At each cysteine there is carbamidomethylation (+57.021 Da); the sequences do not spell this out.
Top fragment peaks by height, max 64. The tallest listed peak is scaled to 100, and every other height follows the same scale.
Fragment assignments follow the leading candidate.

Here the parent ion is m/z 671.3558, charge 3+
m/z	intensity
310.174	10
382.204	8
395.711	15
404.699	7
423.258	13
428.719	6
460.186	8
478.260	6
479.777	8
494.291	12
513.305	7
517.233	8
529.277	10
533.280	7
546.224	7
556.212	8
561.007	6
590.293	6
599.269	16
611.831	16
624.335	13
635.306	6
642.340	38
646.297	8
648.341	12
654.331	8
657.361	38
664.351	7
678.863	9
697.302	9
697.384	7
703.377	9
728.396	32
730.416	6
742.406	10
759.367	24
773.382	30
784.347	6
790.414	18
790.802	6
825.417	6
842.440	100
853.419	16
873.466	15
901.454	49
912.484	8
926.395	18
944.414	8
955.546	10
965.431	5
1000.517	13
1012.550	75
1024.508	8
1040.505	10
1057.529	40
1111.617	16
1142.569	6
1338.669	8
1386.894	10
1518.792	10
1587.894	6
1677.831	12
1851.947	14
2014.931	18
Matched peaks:
| m/z | ion |
|---|---|
| 842.440 | y7+ |
| 1012.550 | y9+ |
| 901.454 | b8+ |
| 1057.529 | b10+ |
| 642.340 | b6+ |
| 657.361 | y5+ |
| 728.396 | y6+ |
| 773.382 | b7+ |
| 1111.617 | y10+ |
| 611.831 | y11-NH3++ |
| 1851.947 | y16-H2O+ |
| 423.258 | y3+ |
| 1000.517 | b9+ |
| 624.335 | b6-H2O+ |
| 494.291 | y4+ |
| 1040.505 | b10-NH3+ |
| 529.277 | b10++ |
| 1518.792 | b14+ |
| 310.174 | y2+ |
| 1338.669 | b13-NH3+ |
| 513.305 | b5+ |
| 478.260 | y8++ |
| 825.417 | y7-NH3+ |
Match: AALKEEMQVGINAYALYK, 0.50 / AALKEEMQVGLNAYALYK, 0.50
Leucine and isoleucine cannot be told apart here.

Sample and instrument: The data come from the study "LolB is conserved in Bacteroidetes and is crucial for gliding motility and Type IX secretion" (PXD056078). The sample was sourced from Flavobacterium johnsoniae. Digest: trypsin. Instrument used: timsTOF Pro.